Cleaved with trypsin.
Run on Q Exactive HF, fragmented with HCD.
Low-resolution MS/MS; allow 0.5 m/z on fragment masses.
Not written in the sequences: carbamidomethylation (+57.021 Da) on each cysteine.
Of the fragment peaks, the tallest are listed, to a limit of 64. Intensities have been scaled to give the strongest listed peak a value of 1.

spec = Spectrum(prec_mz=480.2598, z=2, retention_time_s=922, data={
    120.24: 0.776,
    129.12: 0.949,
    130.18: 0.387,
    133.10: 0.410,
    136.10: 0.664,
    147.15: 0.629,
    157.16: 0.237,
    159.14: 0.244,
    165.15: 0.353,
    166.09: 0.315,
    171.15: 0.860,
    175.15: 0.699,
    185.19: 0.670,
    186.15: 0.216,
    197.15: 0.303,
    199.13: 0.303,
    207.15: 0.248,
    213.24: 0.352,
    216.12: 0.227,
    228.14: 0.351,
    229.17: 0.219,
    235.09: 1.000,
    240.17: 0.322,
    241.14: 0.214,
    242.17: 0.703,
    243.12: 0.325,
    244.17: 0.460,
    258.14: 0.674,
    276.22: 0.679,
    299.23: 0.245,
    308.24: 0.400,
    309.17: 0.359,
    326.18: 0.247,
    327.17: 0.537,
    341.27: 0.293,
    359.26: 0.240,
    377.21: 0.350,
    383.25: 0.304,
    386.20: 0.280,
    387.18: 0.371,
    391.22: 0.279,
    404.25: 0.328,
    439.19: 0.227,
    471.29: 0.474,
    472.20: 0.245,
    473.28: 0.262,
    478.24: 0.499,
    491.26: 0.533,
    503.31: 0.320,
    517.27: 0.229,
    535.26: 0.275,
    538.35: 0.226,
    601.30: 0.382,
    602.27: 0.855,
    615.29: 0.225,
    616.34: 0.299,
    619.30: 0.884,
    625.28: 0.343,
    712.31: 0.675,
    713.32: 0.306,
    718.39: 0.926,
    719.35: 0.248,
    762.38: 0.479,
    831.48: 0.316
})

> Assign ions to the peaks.
b2 129.12; y1 147.15; b3 242.17; y2 276.22; b4 341.27; y3-H2O 359.26; y3 377.21; p-H2O(2+) 471.29; y4-H2O 473.28; y4 491.26; y5 619.30; y6 718.39; y6 isotope 719.35; y7 831.48

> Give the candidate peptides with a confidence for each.
GALVQNTEK
Confidence: 99%

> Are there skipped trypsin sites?
There are none.